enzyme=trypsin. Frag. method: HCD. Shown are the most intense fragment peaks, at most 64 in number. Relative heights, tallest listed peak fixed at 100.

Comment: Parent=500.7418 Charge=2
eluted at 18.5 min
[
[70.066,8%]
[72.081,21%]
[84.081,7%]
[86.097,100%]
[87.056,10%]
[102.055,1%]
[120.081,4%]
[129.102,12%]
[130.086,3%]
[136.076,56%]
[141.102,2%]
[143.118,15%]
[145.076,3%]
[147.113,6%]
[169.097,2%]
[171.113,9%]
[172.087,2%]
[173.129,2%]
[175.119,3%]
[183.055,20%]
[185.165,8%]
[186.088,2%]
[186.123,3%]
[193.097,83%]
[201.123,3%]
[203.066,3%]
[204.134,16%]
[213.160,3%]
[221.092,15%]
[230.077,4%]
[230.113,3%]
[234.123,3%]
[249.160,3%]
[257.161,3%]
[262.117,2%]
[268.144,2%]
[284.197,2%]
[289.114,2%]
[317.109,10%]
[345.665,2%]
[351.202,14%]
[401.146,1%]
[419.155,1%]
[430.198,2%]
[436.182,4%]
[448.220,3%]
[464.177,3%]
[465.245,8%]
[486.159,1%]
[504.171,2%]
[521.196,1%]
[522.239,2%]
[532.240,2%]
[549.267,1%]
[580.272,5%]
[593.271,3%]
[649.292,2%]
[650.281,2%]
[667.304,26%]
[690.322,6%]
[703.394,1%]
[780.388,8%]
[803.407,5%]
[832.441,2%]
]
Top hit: GYISDNFGK
Reliability: confident, 99%
Mods: none | Chemical formula: C45H65N11O15 | Theoretical neutral mass: 999.4662 Da | Mass error: +2.9 ppm | Matched intensity: 74% | Backbone bonds with an ion: 7 of 8 | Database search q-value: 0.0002 | Observed mass: 999.469 Da
Annotation:
* 84.081 = immonium K-NH3
* 86.097 = immonium L/I
* 87.056 = immonium N
* 120.081 = immonium F
* 129.102 = y1-H2O
* 130.086 = y1-NH3
* 136.076 = immonium Y
* 147.113 = y1
* 173.129 = int IS-CO
* 186.123 = y2-H2O
* 193.097 = a2
* 201.123 = int IS
* 203.066 = int SD
* 204.134 = y2
* 221.092 = b2
* 230.077 = int DN
* 234.123 = int NF-CO
* 262.117 = int NF
* 317.109 = int SDN
* 351.202 = y3
* 448.220 = y4-NH3
* 464.177 = int SDNF
* 465.245 = y4
* 580.272 = y5
* 649.292 = y6-H2O
* 650.281 = b6
* 667.304 = y6
* 780.388 = y7